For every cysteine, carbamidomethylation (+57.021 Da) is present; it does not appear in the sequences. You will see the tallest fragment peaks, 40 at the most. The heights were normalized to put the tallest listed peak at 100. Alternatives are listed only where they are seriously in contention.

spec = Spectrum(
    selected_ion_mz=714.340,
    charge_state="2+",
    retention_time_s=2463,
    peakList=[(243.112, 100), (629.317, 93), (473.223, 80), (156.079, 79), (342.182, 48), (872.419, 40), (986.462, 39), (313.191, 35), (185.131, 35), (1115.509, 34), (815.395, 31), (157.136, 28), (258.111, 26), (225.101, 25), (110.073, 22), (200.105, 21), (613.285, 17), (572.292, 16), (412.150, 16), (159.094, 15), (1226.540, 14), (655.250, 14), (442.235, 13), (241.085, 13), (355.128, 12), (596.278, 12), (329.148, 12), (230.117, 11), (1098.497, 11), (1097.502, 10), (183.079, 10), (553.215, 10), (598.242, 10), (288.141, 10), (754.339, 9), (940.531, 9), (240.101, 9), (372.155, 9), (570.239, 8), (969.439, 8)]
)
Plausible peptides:
1. LAQENGWGVMVSH, probability 90%
Modified residues: none; Molecular formula: C62H94N18O19S; Matched intensity: 89%; From protein: Gamma-enolase (ENO2, P09104); Species: Homo sapiens; Measured neutral mass: 1426.665 Da; Order not fixed by the main ion series: L1-A2
Interpreted peaks:
y2 243.112
y6 629.317
y4 473.223
y1 156.079
y3 342.182
y8 872.419
y9 986.462
b3 313.191
b2 185.131
y10 1115.509
y7 815.395
a2 157.136
QE internal 258.111
y2-18 225.101
immonium H 110.073
AQ internal 200.105
y11-18^2 613.285
y5 572.292
immonium W 159.094
y11-17 1226.540
b4 442.235
b6-17 596.278
AQE internal 329.148
QE-28 internal 230.117
y10-18 isotope 1098.497
y10-18 1097.502
GVM internal 288.141
QE-18 internal 240.101
QEN internal 372.155
y9-17 969.439

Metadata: The sample analysed here came from Homo sapiens. These are HCD spectra.